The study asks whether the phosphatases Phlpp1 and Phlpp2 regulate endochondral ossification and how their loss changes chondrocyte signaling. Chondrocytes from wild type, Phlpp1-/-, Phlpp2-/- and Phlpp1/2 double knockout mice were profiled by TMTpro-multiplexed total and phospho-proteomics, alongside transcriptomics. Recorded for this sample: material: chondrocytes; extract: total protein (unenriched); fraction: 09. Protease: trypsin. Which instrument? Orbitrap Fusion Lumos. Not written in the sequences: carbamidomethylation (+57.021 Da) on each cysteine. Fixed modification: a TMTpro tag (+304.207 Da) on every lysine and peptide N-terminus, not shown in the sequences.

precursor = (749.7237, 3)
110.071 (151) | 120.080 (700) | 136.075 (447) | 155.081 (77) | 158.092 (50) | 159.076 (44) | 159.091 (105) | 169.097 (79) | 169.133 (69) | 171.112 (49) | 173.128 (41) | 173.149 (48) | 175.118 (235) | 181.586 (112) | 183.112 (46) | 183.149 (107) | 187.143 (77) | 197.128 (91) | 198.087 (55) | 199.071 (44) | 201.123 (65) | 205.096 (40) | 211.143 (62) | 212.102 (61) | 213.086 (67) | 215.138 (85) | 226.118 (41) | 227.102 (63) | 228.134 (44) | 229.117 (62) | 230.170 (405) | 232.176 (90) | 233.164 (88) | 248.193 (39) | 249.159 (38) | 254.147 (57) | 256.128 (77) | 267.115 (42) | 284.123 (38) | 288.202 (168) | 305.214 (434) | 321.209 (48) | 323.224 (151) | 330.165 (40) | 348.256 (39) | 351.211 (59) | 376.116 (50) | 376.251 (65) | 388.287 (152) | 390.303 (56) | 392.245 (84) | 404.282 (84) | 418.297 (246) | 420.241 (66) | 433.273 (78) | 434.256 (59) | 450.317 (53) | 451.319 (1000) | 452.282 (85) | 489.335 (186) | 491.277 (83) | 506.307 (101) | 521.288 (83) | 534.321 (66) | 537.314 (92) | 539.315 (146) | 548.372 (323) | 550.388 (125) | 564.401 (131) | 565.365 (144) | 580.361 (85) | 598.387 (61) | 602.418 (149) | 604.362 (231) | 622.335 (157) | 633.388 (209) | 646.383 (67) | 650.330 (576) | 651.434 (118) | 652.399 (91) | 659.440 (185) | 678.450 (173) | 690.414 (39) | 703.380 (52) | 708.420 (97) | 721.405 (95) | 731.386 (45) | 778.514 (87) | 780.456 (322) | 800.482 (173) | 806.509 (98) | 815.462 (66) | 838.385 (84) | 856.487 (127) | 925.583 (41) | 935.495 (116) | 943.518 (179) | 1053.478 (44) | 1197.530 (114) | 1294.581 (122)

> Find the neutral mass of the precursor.
Multiplying (m/z − 1.00728) by 3 gives a neutral mass of 2246.149 Da.

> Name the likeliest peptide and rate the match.
LAIGFFPGSSQGCDAFLR
ID confidence: 99%
Lower-ranked matches: none close

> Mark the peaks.
* 120.080 = immonium F
* 305.214 = tag ion
* 418.297 = b1
* 175.118 = y1
* 489.335 = b2
* 659.440 = b4
* 288.202 = y2
* 602.418 = b3
* 1294.581 = y12
* 1197.530 = y11
* 506.307 = y4
* 806.509 = b5
* 778.514 = a5
* 838.385 = y7
* 390.303 = a1
* 158.092 = y1-NH3
* 1053.478 = y9

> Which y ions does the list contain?
y1, y2, y4, y7, y9, y11 and y12.